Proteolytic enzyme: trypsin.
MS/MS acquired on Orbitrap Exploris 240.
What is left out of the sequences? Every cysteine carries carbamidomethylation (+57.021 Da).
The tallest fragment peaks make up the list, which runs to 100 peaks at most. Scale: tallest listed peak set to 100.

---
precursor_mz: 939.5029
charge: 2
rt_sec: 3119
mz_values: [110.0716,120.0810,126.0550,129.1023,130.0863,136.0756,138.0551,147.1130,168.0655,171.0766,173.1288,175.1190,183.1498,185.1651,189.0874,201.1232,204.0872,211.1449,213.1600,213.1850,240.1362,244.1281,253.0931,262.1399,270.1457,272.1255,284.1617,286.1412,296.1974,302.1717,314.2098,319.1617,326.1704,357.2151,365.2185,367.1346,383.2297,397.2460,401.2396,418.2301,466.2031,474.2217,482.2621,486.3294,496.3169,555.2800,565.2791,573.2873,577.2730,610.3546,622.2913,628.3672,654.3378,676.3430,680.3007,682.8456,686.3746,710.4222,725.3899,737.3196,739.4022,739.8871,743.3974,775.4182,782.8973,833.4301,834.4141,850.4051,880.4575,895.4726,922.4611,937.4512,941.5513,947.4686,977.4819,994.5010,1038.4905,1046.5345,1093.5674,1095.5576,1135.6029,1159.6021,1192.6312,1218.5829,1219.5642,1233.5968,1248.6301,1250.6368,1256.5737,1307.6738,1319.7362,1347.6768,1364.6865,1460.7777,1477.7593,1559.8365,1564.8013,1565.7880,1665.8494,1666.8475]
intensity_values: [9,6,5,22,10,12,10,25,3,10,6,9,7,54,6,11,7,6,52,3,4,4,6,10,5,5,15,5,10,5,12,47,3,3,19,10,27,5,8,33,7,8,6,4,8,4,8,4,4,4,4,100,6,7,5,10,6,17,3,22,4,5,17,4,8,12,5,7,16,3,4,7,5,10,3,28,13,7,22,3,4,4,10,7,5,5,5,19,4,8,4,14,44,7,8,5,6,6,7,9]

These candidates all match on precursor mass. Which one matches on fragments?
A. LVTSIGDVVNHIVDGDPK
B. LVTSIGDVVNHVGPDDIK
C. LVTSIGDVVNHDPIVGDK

C, peptide LVTSIGDVVNHDPIVGDK.

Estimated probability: 0.99
Assignments: 110.0716 = immonium H | 129.1023 = y1-H2O | 130.0863 = y1-NH3 | 147.1130 = y1 | 171.0766 = TS-H2O internal | 173.1288 = VT-CO internal | 183.1498 = PI-CO internal | 185.1651 = a2 | 189.0874 = TS internal | 201.1232 = VT internal | 211.1449 = PI internal | 213.1600 = b2 | 244.1281 = y2-H2O | 253.0931 = HD internal | 262.1399 = y2 | 272.1255 = GDV internal | 284.1617 = TSI-H2O internal | 286.1412 = IGD internal | 296.1974 = b3-H2O | 302.1717 = TSI internal | 314.2098 = b3 | 319.1617 = y3 | 326.1704 = DPI internal | 367.1346 = NHD internal | 383.2297 = b4-H2O | 401.2396 = b4 | 418.2301 = y4 | 466.2031 = VNHD internal | 482.2621 = PIVGD internal | 496.3169 = b5-H2O | 610.3546 = y6-H2O | 628.3672 = y6 | 654.3378 = y12 2+ | 682.8456 = y13 2+ | 686.3746 = b7 | 725.3899 = y7-H2O | 743.3974 = y7 | 782.8973 = y15 2+ | 833.4301 = y16 2+ | 880.4575 = y8 | 977.4819 = y9-NH3 | 994.5010 = y9 | 1093.5674 = y10 | 1135.6029 = b11 | 1192.6312 = y11 | 1233.5968 = b12-NH3 | 1250.6368 = b12 | 1307.6738 = y12 | 1347.6768 = b13 | 1364.6865 = y13 | 1460.7777 = b14 | 1477.7593 = y14 | 1559.8365 = b15 | 1564.8013 = y15 | 1665.8494 = y16 | 1666.8475 = y16 iso1